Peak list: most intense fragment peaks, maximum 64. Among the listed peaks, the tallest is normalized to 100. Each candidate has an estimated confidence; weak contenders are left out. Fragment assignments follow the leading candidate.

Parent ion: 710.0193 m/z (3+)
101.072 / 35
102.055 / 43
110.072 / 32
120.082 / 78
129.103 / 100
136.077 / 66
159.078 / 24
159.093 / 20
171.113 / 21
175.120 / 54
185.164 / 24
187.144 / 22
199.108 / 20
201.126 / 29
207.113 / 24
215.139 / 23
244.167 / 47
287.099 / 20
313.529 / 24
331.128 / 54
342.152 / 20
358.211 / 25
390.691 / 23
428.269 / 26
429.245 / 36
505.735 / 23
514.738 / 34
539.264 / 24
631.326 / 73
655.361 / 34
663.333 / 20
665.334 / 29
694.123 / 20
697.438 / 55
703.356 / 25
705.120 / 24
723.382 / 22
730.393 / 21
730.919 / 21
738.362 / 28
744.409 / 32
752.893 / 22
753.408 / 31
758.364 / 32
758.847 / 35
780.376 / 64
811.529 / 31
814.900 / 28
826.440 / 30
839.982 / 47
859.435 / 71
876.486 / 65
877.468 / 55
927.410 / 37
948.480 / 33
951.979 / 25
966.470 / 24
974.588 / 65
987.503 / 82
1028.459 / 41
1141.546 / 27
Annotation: 244.167 y2, 358.211 y3, 429.245 y4, 631.326 y6, 744.409 y7, 859.435 y8, 987.503 y9, 780.376 b6, 390.691 b6++, 927.410 b7, 1028.459 b8, 514.738 b8++, 1141.546 b9, 129.103 y1-H2O, 101.072 immonium Q, 120.082 immonium F
Potential peptides: {"M[Oxidation]RFTLDM[Oxidation]TLQDIMAANPK": "high"}
Molecular formula: C90H150N24O29S3
Precursor error: +9.3 ppm
Matched intensity: 36%
Bonds covered: 10 of 17
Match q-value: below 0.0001
Organism: Acididesulfobacillus acetoxydans
Neutral mass: 2127.036 Da
Order taken from the database: M1-D6, M13-A14, P17-K18

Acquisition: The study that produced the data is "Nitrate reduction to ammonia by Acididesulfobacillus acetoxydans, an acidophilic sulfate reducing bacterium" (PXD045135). The specimen is from Acididesulfobacillus acetoxydans. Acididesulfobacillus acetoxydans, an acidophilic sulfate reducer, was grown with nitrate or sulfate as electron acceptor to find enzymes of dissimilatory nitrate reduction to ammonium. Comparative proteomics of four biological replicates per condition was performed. Experimental condition: strain: DSM 29876; material: cells; medium: anoxic basal medium with glycerol and yeast extract; time: mid-exponential phase; treatment: nitrate as electron acceptor (20 mM nitrate). Protein digestion was performed with trypsin. Fragmentation by HCD; spectra measured on Orbitrap Exploris 480.